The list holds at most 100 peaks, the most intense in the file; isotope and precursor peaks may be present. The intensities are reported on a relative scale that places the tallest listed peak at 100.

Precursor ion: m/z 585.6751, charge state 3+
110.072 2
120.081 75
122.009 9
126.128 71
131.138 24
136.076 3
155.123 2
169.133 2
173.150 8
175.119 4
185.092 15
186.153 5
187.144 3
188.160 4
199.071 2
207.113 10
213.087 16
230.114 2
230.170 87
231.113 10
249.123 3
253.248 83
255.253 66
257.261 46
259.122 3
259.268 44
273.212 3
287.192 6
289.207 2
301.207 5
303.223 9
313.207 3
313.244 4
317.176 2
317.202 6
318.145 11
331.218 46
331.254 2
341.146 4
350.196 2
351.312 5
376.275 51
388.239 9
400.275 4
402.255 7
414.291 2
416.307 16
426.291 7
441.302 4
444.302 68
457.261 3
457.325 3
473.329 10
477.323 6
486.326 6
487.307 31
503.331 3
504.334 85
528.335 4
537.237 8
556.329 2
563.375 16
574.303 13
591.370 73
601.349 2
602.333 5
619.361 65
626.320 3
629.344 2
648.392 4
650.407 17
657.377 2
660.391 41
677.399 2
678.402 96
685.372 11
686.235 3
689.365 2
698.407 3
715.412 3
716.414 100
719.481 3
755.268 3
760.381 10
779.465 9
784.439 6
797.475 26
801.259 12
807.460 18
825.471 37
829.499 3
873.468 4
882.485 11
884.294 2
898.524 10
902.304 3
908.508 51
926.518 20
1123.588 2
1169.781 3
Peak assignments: 376.275 y1; 504.334 y2; 619.361 y3; 716.414 y4; 829.499 y5; 331.218 b1; 444.302 b2; 591.370 b3; 678.402 b4; 825.471 b5; 926.518 b6; 486.326 y2-H2O; 487.307 y2-NH3; 601.349 y3-H2O; 602.333 y3-NH3; 698.407 y4-H2O; 350.196 y4-NH3(2+); 457.261 y6-NH3(2+); 426.291 b2-H2O; 660.391 b4-H2O; 807.460 b5-H2O; 908.508 b6-H2O; 303.223 a1; 416.307 a2; 563.375 a3; 650.407 a4; 797.475 a5; 898.524 a6; 185.092 PD-CO internal; 213.087 PD internal; 231.113 FT-H2O internal; 249.123 FT internal; 341.146 PDQ internal; 120.081 F immonium; 230.170 whole tag; 126.128 reporter ion; 131.138 reporter ion
Leading candidate: [TMT6plex]-TIFSFTLPDQK[TMT6plex]
Confidence in the match: high
Mods: a TMT 6/10/11-plex tag on the N-terminus and a TMT 6/10/11-plex tag on K11 | Molecular formula: C77[13C]8H133N15[15N]2O22 | Intensity explained: 70% | Cleavages seen: 10 of 10 | Species: Pisum sativum | Neutral mass: 1754.003 Da | Residues the ladder does not order: none

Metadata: Taxon: Lathyrus oleraceus subsp. oleraceus. Protease for the digest: trypsin. The instrument in this experiment was Q Exactive.